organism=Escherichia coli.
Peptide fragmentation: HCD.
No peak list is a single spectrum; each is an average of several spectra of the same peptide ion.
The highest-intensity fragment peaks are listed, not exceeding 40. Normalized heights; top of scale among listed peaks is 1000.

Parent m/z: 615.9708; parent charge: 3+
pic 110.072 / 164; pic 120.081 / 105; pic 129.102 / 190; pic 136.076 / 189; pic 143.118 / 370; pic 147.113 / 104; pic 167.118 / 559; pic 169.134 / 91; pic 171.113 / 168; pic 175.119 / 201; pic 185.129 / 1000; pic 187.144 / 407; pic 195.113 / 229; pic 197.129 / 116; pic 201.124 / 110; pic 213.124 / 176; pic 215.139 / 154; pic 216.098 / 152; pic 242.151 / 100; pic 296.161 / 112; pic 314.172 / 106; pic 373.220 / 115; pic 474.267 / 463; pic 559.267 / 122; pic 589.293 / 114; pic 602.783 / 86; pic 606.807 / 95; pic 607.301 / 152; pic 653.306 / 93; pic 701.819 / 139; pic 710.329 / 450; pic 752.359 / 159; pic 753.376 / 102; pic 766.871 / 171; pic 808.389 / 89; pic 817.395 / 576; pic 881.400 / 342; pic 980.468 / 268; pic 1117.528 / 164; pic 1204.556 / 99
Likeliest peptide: (ac)-GITINTSHVEYDTPTR [99%]
PTMs: acetylation on the N-terminus
Calculated mass: 1844.8905 Da
Share of listed intensity explained: 75%
Backbone bonds with an ion: 13 of 15
Order not shown by the fragments: G1-I2, P14-T15
Labelled peaks:
pic 110.072 / 164 "imm. H"; pic 120.081 / 105 "n/a"; pic 129.102 / 190 "n/a"; pic 136.076 / 189 "imm. Y"; pic 143.118 / 370 "n/a"; pic 147.113 / 104 "n/a"; pic 167.118 / 559 "n/a"; pic 169.134 / 91 "n/a"; pic 171.113 / 168 "n/a"; pic 175.119 / 201 "y1"; pic 185.129 / 1000 "a2"; pic 187.144 / 407 "int(IT-28)"; pic 195.113 / 229 "b2-18"; pic 197.129 / 116 "int(IT-18)"; pic 201.124 / 110 "n/a"; pic 213.124 / 176 "b2"; pic 215.139 / 154 "int(IT)"; pic 216.098 / 152 "int(NT)"; pic 242.151 / 100 "n/a"; pic 296.161 / 112 "b3-18"; pic 314.172 / 106 "b3"; pic 373.220 / 115 "y3"; pic 474.267 / 463 "y4"; pic 559.267 / 122 "y9^2"; pic 589.293 / 114 "y5"; pic 602.783 / 86 "y10^2"; pic 606.807 / 95 "n/a"; pic 607.301 / 152 "n/a"; pic 653.306 / 93 "y11^2"; pic 701.819 / 139 "y12-17^2"; pic 710.329 / 450 "y12^2"; pic 752.359 / 159 "y6"; pic 753.376 / 102 "n/a"; pic 766.871 / 171 "y13^2"; pic 808.389 / 89 "y14-18^2"; pic 817.395 / 576 "y14^2"; pic 881.400 / 342 "y7"; pic 980.468 / 268 "y8"; pic 1117.528 / 164 "y9"; pic 1204.556 / 99 "y10"